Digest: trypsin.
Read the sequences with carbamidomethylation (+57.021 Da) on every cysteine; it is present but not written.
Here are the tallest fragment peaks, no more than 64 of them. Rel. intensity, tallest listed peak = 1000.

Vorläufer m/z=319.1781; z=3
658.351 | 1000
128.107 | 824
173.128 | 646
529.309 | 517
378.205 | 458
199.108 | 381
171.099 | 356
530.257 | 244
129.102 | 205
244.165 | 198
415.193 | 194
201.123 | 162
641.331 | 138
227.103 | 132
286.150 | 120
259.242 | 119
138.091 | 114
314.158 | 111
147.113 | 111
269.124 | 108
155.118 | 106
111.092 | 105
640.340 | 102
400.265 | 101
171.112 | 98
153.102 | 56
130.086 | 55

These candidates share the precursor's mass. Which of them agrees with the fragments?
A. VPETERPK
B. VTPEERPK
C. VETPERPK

Answer: B
For the b and y ions, the match counts are 4 for A, 7 for B and 4 for C.

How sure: almost certain
Assignments: y1-H2O+ at 129.102 | y1-NH3+ at 130.086 | y1+ at 147.113 | TP-CO internal at 171.112 | a2+ at 173.128 | TP internal at 199.108 | b2+ at 201.123 | PE internal at 227.103 | y2+ at 244.165 | ER internal at 286.150 | y6++ at 378.205 | y3+ at 400.265 | EER internal at 415.193 | y4+ at 529.309 | y5-H2O+ at 640.340 | y5-NH3+ at 641.331 | y5+ at 658.351